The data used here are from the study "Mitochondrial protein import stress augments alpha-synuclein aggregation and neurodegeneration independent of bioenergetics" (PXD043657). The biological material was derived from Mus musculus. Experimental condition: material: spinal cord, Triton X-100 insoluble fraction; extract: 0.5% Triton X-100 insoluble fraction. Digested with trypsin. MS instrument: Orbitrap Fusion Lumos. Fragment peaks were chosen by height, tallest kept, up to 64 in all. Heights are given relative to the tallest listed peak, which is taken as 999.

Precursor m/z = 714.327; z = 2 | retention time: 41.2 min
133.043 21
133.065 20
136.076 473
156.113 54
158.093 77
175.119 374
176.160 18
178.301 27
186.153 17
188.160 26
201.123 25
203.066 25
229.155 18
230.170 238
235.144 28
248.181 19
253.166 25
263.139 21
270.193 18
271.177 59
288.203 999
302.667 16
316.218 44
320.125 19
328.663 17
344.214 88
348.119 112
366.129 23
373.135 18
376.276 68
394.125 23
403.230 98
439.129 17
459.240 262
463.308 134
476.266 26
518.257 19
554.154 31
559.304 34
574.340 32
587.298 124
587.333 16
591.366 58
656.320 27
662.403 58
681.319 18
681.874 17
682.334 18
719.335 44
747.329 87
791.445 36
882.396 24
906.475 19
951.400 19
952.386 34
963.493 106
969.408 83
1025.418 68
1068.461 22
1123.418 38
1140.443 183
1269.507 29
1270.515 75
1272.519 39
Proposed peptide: (tmt)-NDQC(cam)YDDIR
Certainty: 99%
Modifications: a TMT 6/10/11-plex tag on the N-terminus and carbamidomethylation on C4
Monoisotopic mass: 1426.6350 Da
Explained intensity: 73%
Source protein: Coronin-1C (Coro1c, Q9WUM4)
Location: 20-28
Organism: Mus musculus
Identified fragments: 175.119 is y1 | 288.203 is y2 | 403.230 is y3 | 518.257 is y4 | 681.319 is y5 | 969.408 is y7 | 344.214 is b1 | 459.240 is b2 | 587.298 is b3 | 747.329 is b4 | 1025.418 is b6 | 1140.443 is b7 | 158.093 is y1-17 | 270.193 is y2-18 | 271.177 is y2-17 | 951.400 is y7-18 | 952.386 is y7-17 | 1123.418 is b7-17 | 316.218 is a1 | 559.304 is a3 | 719.335 is a4 | 394.125 is int. YDD | 439.129 is int. C(cam)YD | 554.154 is int. C(cam)YDD | 133.043 is imm(C(cam)) | 136.076 is imm(Y) | 230.170 is tag ion